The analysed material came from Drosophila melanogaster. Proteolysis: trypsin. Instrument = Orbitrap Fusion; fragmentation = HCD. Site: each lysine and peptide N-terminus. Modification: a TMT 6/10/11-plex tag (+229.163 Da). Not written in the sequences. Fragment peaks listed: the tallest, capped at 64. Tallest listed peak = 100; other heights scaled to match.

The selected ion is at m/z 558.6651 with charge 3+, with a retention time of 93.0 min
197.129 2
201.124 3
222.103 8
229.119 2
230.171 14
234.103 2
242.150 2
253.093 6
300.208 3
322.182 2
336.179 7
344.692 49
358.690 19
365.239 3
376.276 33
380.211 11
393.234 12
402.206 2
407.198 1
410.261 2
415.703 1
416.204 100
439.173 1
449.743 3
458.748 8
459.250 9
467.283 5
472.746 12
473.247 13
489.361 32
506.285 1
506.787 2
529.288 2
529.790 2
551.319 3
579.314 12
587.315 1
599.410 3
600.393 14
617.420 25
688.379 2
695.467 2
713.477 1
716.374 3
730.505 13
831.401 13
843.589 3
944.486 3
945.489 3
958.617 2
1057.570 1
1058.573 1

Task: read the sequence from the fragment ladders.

The precursor sits at m/z 558.6651 with charge 3+, so the neutral mass is 1672.973 Da.

y-ion ladder, read starting at the C-terminus, from H2O plus a proton (19.018):
y1 376.276: +357.258 = K(+229.16)
y2 489.361: +113.085 = L/I
y3 617.420: +128.059 = Q
y4 730.505: +113.085 = L/I
y5 843.589: +113.084 = L/I
y6 958.617: +115.028 = D
Step from the last y ion to MH+: 715.36 = residues left unassigned

From the N-terminus, the b series, with one proton (1.007) as its origin:
b1 393.234: +392.227 = Y with the terminal +229.16
b2 579.314: +186.080 = W
b3 716.374: +137.060 = H
b4 831.401: +115.027 = D
b5 944.486: +113.085 = L/I
b6 1057.570: +113.084 = L/I
How far from the last b ion to MH+ minus water? 598.40 = residues left unassigned

The peptide assignment is YWHDLLQLK, for which the calculated mass is 1672.971 Da. The ladders do not distinguish L from I.

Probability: 0.99
Fragment ions:
201.124,int DL-CO
229.119,int DL
230.171,tag ion
242.150,int LQ
253.093,int HD
358.690,b3++
365.239,a1
376.276,y1
393.234,b1
407.198,b4-H2O++
416.204,b4++
439.173,int WHD
472.746,b5++
473.247,b5++ iso1
489.361,y2
529.288,b6++
551.319,a2
579.314,b2
599.410,y3-H2O
600.393,y3-NH3
617.420,y3
688.379,a3
713.477,y4-NH3
716.374,b3
730.505,y4
831.401,b4
843.589,y5
944.486,b5
945.489,b5 iso1
958.617,y6
1057.570,b6
1058.573,b6 iso1